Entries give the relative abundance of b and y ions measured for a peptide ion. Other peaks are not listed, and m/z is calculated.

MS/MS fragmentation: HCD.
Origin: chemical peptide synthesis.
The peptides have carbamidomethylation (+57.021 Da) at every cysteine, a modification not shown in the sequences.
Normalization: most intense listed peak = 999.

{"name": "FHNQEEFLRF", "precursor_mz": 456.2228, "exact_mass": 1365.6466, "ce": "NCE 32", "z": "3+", "peaks": [[166.086, 40, "y_1"], [264.122, 30, "b_4^2+"], [285.135, 470, "b_2"], [291.674, 50, "y_4^2+"], [322.187, 260, "y_2"], [328.643, 30, "b_5^2+"], [399.178, 250, "b_3"], [435.271, 849, "y_3"], [527.236, 270, "b_4"], [582.340, 999, "y_4"], [656.279, 190, "b_5"], [711.382, 410, "y_5"], [785.321, 70, "b_6"], [840.425, 40, "y_6"]]}

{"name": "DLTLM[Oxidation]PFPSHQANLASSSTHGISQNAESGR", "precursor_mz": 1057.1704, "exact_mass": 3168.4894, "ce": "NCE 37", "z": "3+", "peaks": [[175.119, 170, "y_1"], [229.118, 414, "b_2"], [232.140, 74, "y_2"], [319.172, 266, "y_3"], [330.166, 723, "b_3"], [443.250, 106, "b_4"], [519.252, 128, "y_5"], [578.279, 202, "y_11^2+"], [590.285, 64, "b_5"], [633.295, 106, "y_6"], [759.351, 64, "y_15^2+"], [761.354, 117, "y_7"], [848.386, 638, "y_8"], [851.411, 64, "y_17^2+"], [961.470, 223, "y_9"], [1018.491, 999, "y_10"], [1076.510, 138, "y_21^2+"], [1155.550, 383, "y_11"], [1168.552, 191, "y_23^2+"], [1256.598, 191, "y_12"], [1343.630, 191, "y_13"], [1430.662, 202, "y_14"], [1517.694, 404, "y_15"], [1588.731, 276, "y_16"], [1701.815, 106, "y_17"], [1815.858, 149, "y_18"], [1886.895, 181, "y_19"]]}

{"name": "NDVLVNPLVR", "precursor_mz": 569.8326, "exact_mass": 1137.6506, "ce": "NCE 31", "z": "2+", "peaks": [[175.119, 60, "y_1"], [230.077, 689, "b_2"], [274.187, 20, "y_2"], [329.146, 769, "b_3"], [442.230, 150, "b_4"], [455.298, 10, "y_8^2+"], [484.324, 230, "y_4"], [541.298, 30, "b_5"], [598.367, 519, "y_5"], [697.436, 799, "y_6"], [810.520, 999, "y_7"], [909.588, 270, "y_8"], [1024.615, 20, "y_9"]]}

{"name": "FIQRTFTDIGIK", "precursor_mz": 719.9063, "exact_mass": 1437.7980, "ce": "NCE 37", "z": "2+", "peaks": [[147.113, 470, "y_1"], [260.197, 110, "y_2"], [261.160, 50, "b_2"], [317.218, 230, "y_3"], [389.218, 30, "b_3"], [430.302, 260, "y_4"], [505.259, 50, "b_8^2+"], [545.329, 70, "y_5"], [590.311, 10, "b_10^2+"], [646.377, 50, "y_6"], [793.436, 40, "b_6"], [894.493, 50, "y_8"], [1009.510, 999, "b_8"], [1122.594, 50, "b_9"], [1178.653, 20, "y_10"], [1179.616, 420, "b_10"], [1292.700, 40, "b_11"]]}

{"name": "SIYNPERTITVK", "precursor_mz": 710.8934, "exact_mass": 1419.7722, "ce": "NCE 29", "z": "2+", "peaks": [[147.113, 529, "y_1"], [201.123, 430, "b_2"], [246.181, 300, "y_2"], [347.229, 280, "y_3"], [364.187, 240, "b_3"], [472.282, 190, "y_8^2+"], [478.230, 60, "b_4"], [529.304, 230, "y_9^2+"], [588.306, 130, "b_10^2+"], [610.835, 759, "y_10^2+"], [637.841, 40, "b_11^2+"], [667.377, 50, "y_11^2+"], [717.462, 100, "y_6"], [860.426, 70, "b_7"], [943.557, 999, "y_8"], [961.474, 120, "b_8"], [1057.600, 500, "y_9"], [1074.558, 410, "b_9"], [1175.605, 460, "b_10"], [1220.663, 539, "y_10"], [1274.674, 390, "b_11"]]}

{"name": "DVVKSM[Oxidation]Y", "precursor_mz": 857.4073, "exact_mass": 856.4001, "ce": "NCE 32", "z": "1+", "peaks": [[182.081, 50, "y_1"], [215.103, 939, "b_2"], [314.171, 410, "b_3"], [329.117, 120, "y_2"], [416.149, 210, "y_3"], [442.266, 210, "b_4"], [529.298, 569, "b_5"], [544.244, 999, "y_4"], [643.312, 340, "y_5"], [676.333, 190, "b_6"]]}

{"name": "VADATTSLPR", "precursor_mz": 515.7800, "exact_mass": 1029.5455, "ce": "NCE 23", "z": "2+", "peaks": [[171.113, 589, "b_2"], [175.119, 30, "y_1"], [272.172, 280, "y_2"], [286.140, 360, "b_3"], [337.695, 20, "y_6^2+"], [357.177, 230, "b_4"], [373.214, 10, "y_7^2+"], [385.256, 210, "y_3"], [430.727, 50, "y_8^2+"], [458.225, 150, "b_5"], [466.246, 80, "y_9^2+"], [472.288, 709, "y_4"], [559.272, 100, "b_6"], [573.336, 669, "y_5"], [646.304, 60, "b_7"], [674.383, 529, "y_6"], [745.420, 240, "y_7"], [759.388, 70, "b_8"], [860.447, 999, "y_8"], [931.484, 300, "y_9"]]}

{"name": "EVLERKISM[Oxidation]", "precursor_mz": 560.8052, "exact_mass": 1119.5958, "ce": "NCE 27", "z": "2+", "peaks": [[166.053, 999, "y_1"], [229.118, 200, "b_2"], [253.085, 430, "y_2"], [342.202, 30, "b_3"], [366.169, 40, "y_3"], [434.766, 80, "b_7^2+"], [446.750, 330, "y_7^2+"], [471.245, 20, "b_4"], [478.282, 130, "b_8^2+"], [494.264, 30, "y_4"], [496.284, 200, "y_8^2+"], [627.346, 40, "b_5"], [650.365, 120, "y_5"], [755.441, 130, "b_6"], [779.408, 160, "y_6"], [868.525, 310, "b_7"], [892.492, 390, "y_7"], [955.557, 450, "b_8"]]}